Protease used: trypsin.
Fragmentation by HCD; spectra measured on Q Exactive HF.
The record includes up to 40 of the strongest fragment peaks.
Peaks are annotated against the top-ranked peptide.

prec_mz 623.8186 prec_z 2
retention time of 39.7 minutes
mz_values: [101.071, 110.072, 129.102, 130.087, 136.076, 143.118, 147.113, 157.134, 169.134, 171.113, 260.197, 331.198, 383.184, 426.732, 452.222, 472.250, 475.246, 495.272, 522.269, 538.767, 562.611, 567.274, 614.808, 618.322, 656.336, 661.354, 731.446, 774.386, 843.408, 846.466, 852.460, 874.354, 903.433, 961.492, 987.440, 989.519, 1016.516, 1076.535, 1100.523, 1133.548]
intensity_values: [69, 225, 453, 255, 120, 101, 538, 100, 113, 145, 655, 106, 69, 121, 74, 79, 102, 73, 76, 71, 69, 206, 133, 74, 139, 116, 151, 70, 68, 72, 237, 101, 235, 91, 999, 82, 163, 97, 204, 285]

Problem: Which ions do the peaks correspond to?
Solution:
147.113: y1 +K
260.197: y2 +L
731.446: y6
846.466: y7 +D
961.492: y8 +D
1076.535: y9 +D
538.767: y9^2
1133.548: y10 +G
567.274: y10^2
171.113: b2 +LG
987.440: b9
1100.523: b10 +L
129.102: y1-H2O
130.087: y1-NH3
472.250: y8-H2O^2
143.118: a2
614.808: precursor-H2O^2

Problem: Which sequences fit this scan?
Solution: LGDDDVRTDLK (0.99)

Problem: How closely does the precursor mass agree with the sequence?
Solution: Taking 623.8173 as the calculated m/z, the error equals +2.0 ppm.

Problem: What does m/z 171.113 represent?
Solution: At m/z 171.113 the ion is b2, which denotes the first 2 residues (LG), charge 1+.

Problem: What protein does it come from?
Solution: Caprin-1 (Caprin1, Q60865), residues 157 to 167.

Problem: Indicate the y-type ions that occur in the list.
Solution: y1, y2, y6, y7, y8, y9 and y10.